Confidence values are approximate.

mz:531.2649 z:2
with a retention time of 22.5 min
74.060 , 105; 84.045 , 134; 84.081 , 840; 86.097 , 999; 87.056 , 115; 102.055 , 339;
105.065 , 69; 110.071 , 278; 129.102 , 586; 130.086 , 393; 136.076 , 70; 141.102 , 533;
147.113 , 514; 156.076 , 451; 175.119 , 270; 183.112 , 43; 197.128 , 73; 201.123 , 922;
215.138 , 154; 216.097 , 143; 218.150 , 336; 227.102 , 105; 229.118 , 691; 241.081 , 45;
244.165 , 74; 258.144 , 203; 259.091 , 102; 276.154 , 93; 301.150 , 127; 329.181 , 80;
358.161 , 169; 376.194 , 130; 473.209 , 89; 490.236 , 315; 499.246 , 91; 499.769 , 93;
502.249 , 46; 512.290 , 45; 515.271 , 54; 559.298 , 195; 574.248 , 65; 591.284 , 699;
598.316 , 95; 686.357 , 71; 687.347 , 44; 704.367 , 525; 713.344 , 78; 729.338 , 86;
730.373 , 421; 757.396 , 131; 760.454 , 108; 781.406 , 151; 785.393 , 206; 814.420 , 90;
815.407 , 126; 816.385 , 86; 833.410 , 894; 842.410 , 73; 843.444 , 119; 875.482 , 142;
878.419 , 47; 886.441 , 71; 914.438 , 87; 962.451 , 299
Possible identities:
1. VEELTNSNR [99%]
Elemental formula: C42H72N14O18; Precursor mass error: +0.3 ppm; Share of listed intensity explained: 51%; Bonds covered: 7 of 8; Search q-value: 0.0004; Protein: Leucine-rich repeat flightless-interacting protein 2 (MEDL_53540, A0A8S3U5X9); Residues: 364-372; Observed mass: 1060.515 Da; Residues whose order the peaks leave open: S7-N8
Identified fragments:
y1 175.119
y3 376.194
y4 490.236
y5 591.284
y6 704.367
y7 833.410
y8 962.451
b2 229.118
b3 358.161
y4-NH3 473.209
y6-H2O 686.357
y6-NH3 687.347
y7-H2O 815.407
y7-NH3 816.385
a2 201.123
internal-LT-H2O 197.128
internal-LT 215.138
internal-TN 216.097
internal-EE-H2O 241.081
internal-EE 259.091
internal-LTN 329.181
imm T 74.060
imm E-H2O 84.045
imm L/I 86.097
imm N 87.056
imm E 102.055

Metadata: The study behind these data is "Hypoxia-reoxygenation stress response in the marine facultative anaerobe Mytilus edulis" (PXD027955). Sample source (organism): Mytilus edulis. Conditions of this sample: material: digestive gland mitochondria; extract: phosphoprotein enrichment; treatment: normoxic control. The protease here was trypsin. Run on Q Exactive.